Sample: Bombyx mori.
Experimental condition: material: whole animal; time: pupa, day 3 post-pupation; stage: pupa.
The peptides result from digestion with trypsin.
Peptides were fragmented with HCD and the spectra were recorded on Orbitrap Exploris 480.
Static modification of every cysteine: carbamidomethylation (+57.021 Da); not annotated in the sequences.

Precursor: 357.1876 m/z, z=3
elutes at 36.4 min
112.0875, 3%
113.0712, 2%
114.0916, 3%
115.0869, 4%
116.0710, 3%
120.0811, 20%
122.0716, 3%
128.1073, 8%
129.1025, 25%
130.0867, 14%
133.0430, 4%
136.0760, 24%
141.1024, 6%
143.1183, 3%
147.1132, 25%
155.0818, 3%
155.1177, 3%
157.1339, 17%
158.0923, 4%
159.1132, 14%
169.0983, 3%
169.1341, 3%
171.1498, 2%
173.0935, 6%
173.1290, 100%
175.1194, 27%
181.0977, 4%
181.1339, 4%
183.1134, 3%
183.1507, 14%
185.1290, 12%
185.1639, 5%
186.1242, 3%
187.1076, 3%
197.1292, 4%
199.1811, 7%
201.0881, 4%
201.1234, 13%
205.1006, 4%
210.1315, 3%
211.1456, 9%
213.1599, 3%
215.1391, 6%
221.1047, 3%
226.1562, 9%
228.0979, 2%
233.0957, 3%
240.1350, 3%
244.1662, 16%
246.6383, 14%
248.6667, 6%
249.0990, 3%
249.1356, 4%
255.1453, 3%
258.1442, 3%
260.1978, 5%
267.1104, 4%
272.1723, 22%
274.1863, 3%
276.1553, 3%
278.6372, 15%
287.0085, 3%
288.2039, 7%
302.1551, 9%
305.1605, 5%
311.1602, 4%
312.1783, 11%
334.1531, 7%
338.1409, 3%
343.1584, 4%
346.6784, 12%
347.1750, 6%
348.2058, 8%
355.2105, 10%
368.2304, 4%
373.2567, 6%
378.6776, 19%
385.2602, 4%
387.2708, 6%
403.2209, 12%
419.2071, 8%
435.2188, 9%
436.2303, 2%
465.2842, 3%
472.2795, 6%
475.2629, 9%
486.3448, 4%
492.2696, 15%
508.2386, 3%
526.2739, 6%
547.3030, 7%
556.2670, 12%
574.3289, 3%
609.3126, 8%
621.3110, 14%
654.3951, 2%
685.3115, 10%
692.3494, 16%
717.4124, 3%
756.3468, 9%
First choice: SLLAEHM[Oxidation]PR
Chance of being right: 99%
Alternatives: none in contention
Elemental formula: C45H76N14O14S; Calculated monoisotopic mass: 1068.5386 Da; Share of listed intensity explained: 43%; Bond coverage: 7 of 8; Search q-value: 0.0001; Source protein: D-beta-hydroxybutyrate dehydrogenase, mitochondrial (A0A8R2M7P5); Stretches of unproven order: S1-L2
Annotated peaks: imm. R-NH3 at 112.09, y1-NH3 at 158.09, a2 at 173.13, y1 at 175.12, b2-H2O at 183.11, b2 at 201.12, y4-CH4SO++ at 246.64, y2-NH3 at 255.15, y2 at 272.17, y4++ at 278.64, y5-CH4SO++ at 311.16, y5-H2O++ at 334.15, y5++ at 343.16, y6-CH4SO++ at 346.68, y3-CH4SO at 355.21, y6++ at 378.68, y7-CH4SO++ at 403.22, y3 at 419.21, y7++ at 435.22, y4-CH4SO at 492.27, y4 at 556.27, y5-CH4SO at 621.31, y5 at 685.31, y6-CH4SO at 692.35, y6 at 756.35